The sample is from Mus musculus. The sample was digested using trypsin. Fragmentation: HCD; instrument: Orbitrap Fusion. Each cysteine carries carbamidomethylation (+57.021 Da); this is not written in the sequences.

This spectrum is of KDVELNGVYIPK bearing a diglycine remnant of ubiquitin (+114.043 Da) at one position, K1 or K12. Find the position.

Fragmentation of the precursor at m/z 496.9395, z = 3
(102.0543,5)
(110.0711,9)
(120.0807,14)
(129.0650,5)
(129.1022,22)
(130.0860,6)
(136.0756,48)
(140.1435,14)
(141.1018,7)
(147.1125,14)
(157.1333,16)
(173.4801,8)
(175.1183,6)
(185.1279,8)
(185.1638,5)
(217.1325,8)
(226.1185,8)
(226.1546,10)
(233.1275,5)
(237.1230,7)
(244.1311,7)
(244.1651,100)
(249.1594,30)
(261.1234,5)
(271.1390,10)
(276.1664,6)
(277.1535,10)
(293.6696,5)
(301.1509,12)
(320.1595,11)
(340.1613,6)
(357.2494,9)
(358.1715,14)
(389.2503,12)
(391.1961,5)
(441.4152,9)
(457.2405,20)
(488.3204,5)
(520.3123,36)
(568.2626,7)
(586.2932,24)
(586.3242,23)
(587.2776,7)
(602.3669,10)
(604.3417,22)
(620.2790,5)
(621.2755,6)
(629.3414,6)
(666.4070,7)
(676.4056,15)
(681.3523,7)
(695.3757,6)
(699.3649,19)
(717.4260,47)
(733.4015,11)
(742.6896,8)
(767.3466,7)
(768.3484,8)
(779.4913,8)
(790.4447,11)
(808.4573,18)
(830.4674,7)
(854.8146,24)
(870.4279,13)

With the modification at K1, the peptide reads K[GG]DVELNGVYIPK. With the modification on K1 there is a fit to y2 at 244.1651, b3 at 457.2405 and y4 at 520.3123; with it on K12 there is not.

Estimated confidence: 99%
Explained peaks: 244.1651 = y2, 136.0756 = Y immonium, 520.3123 = y4, 249.1594 = YI-CO internal, 129.1022 = y1-H2O, 457.2405 = b3, 699.3649 = b5, 676.4056 = y6, 358.1715 = b2, 147.1125 = y1, 870.4279 = b7, 320.1595 = GVY internal, 790.4447 = y7, 226.1546 = y2-H2O, 277.1535 = YI internal, 271.1390 = NGV internal, 357.2494 = y3, 681.3523 = b5-H2O, 130.0860 = y1-NH3, 340.1613 = b2-H2O, 102.0543 = E immonium